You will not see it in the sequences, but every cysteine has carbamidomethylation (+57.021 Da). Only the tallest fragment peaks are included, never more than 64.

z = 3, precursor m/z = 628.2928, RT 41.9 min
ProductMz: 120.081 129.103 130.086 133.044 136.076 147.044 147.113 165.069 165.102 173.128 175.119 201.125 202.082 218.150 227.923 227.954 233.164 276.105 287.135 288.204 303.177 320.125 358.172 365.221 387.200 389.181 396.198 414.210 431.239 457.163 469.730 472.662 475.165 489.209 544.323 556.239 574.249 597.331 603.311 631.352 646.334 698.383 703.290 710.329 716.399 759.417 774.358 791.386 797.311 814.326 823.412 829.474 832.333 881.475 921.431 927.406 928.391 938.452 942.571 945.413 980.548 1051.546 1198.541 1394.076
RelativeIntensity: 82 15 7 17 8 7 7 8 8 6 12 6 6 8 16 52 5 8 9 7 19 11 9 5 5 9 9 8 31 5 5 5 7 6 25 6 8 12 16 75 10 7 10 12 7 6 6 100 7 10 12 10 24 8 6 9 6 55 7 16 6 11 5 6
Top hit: TGQASEEELFCSLQQR, near certain, 99%
PTMs: only the fixed ones; Molecular formula: C77H123N23O30S; Theoretical neutral mass: 1881.8527 Da; Error: +2.1 ppm; Explained intensity: 64%; Protein: Probable imidazolonepropionase (Amdhd1, G5C0T0); Location: 126-141; Species: Heterocephalus glaber; Precursor neutral mass: 1881.857 Da; Order taken from the database: T1-Q3, S5-E6
What each peak is: y1 at 175.119 | y2 at 303.177 | y3 at 431.239 | y4 at 544.323 | y5 at 631.352 | y6 at 791.386 | y6++ at 396.198 | y7 at 938.452 | y7++ at 469.730 | y8 at 1051.546 | b3 at 287.135 | b4 at 358.172 | b6 at 574.249 | b7 at 703.290 | b8 at 832.333 | b9 at 945.413 | y3-NH3 at 414.210 | y6-NH3 at 774.358 | y7-NH3 at 921.431 | b6-H2O at 556.239 | b8-H2O at 814.326 | b9-H2O at 927.406 | b9-NH3 at 928.391 | internal SL-CO at 173.128 | internal SL at 201.125 | internal SEEE at 475.165 | imm. F at 120.081 | imm. C(cam) at 133.044

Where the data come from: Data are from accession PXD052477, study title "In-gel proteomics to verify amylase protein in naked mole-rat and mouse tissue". Organisms in this study: Mus musculus and Heterocephalus glaber. Tissue homogenized in RIPA, SDS-PAGE, gel bands (22-65 kDa) excised, reduced, alkylated, trypsin digested, StageTip cleanup; nanoLC C18 on Orbitrap Exploris 480 with FAIMS (-40/-60 V), DDA top 12. Experimental condition: extract: in-gel tryptic digest. The digest was prepared with trypsin. Recorded with HCD fragmentation (instrument: Orbitrap Exploris 480).